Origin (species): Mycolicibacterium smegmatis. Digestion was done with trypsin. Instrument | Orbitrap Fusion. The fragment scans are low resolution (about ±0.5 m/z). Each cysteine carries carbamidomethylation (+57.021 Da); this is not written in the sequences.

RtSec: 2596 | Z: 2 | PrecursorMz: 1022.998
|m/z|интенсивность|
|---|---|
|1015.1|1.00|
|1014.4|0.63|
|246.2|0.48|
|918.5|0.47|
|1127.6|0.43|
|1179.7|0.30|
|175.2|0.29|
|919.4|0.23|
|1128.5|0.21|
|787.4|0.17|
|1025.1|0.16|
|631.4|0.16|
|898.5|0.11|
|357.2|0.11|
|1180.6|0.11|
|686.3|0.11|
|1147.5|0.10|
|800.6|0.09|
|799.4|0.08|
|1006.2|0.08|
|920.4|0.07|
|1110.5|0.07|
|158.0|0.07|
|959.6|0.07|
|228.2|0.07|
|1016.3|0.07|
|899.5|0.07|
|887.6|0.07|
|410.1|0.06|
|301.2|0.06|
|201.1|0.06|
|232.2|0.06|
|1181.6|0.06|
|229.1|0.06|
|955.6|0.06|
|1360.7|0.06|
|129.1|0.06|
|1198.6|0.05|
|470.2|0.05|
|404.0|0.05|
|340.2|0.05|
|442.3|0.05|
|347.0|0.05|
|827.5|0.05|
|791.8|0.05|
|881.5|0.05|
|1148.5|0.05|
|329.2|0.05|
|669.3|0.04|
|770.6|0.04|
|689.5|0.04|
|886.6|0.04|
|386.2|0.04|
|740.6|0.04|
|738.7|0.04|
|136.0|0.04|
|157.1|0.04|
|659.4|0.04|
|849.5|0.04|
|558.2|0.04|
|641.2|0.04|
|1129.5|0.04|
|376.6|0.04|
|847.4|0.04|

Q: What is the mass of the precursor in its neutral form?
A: It is 2043.981 Da, since (m/z − 1.00728) × 2 gives that value.

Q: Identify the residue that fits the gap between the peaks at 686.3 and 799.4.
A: For a gap of 113.1, the match is leucine or isoleucine (L/I), with residue mass 113.1.

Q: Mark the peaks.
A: 175.2 = y1; 246.2 = y2; 631.4 = y6; 847.4 = y8; 918.5 = y9; 1147.5 = y12; 357.2 = b3; 470.2 = b4; 686.3 = b6; 799.4 = b7; 898.5 = b8; 955.6 = b9; 1127.6 = b11; 1198.6 = b12; 800.6 = b16++; 157.1 = y1-H2O; 158.0 = y1-NH3; 340.2 = b3-NH3; 669.3 = b6-NH3; 881.5 = b8-NH3; 1110.5 = b11-NH3; 129.1 = a1; 329.2 = a3; 442.3 = a4; 1014.4 = parent-H2O++; 899.5 = b8 isotope; 919.4 = y9 isotope; 1128.5 = b11 isotope; 1148.5 = y12 isotope

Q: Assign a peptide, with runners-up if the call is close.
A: RAEISELVGGDASENAAEAR (0.99)

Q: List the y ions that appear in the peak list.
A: y1, y2, y6, y8, y9 and y12.